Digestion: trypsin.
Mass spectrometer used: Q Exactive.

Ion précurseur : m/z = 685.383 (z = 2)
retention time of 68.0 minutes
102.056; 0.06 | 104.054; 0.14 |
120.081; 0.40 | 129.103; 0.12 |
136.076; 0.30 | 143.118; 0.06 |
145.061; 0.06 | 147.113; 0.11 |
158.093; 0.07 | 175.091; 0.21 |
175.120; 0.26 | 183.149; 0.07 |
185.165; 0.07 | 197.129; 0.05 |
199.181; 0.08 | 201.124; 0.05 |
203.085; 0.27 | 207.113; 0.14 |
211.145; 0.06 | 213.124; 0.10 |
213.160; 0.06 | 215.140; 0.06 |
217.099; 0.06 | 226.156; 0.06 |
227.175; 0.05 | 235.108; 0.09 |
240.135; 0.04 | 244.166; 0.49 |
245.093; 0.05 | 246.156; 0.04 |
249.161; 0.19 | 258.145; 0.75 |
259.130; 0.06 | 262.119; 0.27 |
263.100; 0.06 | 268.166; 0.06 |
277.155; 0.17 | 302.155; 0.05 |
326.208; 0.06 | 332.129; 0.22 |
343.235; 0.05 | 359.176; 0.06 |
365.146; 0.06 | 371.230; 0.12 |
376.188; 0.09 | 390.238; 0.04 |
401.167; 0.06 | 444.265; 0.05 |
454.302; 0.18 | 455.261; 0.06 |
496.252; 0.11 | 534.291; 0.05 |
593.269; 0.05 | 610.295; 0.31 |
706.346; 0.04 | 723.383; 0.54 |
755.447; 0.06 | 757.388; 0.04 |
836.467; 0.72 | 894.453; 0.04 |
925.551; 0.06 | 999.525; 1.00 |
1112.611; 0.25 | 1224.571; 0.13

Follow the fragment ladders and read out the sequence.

Neutral mass 1368.751 Da (precursor m/z 685.383, 2+).

y ladder, read from the C-terminal end, beginning with water plus a proton (19.018):
y1 175.120: +156.102 = R
y2 246.156: +71.036 = A
y4 496.252: +250.096 = a gap that may be S + Y (this step gives no order)
y5 610.295: +114.043 = N
y6 723.383: +113.088 = L/I
y7 836.467: +113.084 = L/I
y8 999.525: +163.058 = Y
y9 1112.611: +113.086 = L/I
Beyond the last y ion, up to the whole peptide (MH+): 257.15 = a gap that may be E + K, or R + T (this step gives no order)

b series (read from the N-terminus; start 1.007, a proton):
b2 145.061: +144.054 = a gap that may be G + S (this step gives no order)
b3 258.145: +113.084 = L/I
b4 371.230: +113.085 = L/I
b5 534.291: +163.061 = Y

Reading, N- to C-terminus: [144.054]LLYLLN[250.096]AR (unresolved stretches are given as masses). Each L may be isoleucine.

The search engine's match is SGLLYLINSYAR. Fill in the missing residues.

- SG: calculated 144.053, observed 144.054
- SY: calculated 250.095, observed 250.096
Whole peptide: calculated 1368.740 Da, measured 1368.751.

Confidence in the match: 0.99
Peak assignments: imm(Y) at 136.076 | b2 at 145.061 | y1-NH3 at 158.093 | y1 at 175.120 | int. LL-CO at 199.181 | int. YA-CO at 207.113 | int. LL at 227.175 | int. YA at 235.108 | b3-H2O at 240.135 | y2 at 246.156 | int. LY-CO at 249.161 | b3 at 258.145 | int. LY at 277.155 | a4 at 343.235 | int. NSY at 365.146 | b4 at 371.230 | int. LLY at 390.238 | y4 at 496.252 | b5 at 534.291 | y5-NH3 at 593.269 | y5 at 610.295 | y6-NH3 at 706.346 | y6 at 723.383 | y7 at 836.467 | y8 at 999.525 | y9 at 1112.611
Probable co-eluting peptide: MAEIGIMGIPIPK (2+, m/z 685.39): y1 at 147.113 | b2 at 203.085 | y2 at 244.166 | b3 at 332.129 | y4 at 454.302 | y7 at 755.447 | y9 at 925.551